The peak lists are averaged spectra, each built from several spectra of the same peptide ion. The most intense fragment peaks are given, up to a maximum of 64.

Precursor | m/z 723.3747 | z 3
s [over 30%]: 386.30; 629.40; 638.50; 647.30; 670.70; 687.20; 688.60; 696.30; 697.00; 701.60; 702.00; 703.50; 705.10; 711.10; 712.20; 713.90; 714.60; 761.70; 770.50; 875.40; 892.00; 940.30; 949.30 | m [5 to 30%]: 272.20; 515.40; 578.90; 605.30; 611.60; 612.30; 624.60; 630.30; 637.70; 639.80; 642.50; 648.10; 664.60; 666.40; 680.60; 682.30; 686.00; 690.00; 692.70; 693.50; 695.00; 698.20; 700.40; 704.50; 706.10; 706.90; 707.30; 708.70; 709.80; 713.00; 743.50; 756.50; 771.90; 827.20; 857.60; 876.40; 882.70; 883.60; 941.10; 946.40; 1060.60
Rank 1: LIHSLSSEQLNAFVNENPR
Reliability: probable, 90%
Labelled peaks:
272.20 y2
386.30 y3
515.40 y4
629.40 y5
875.40 y7
946.40 y8
1060.60 y9
686.00 y18+++
647.30 b12++
770.50 b14++
892.00 b16++
949.30 b17++
612.30 y5-NH3 or b11++
630.30 y5 M+1
876.40 y7 M+1

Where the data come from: The sample under study is from Schizosaccharomyces pombe. Fragmentation | CID. Fragment tolerance: 0.5 m/z.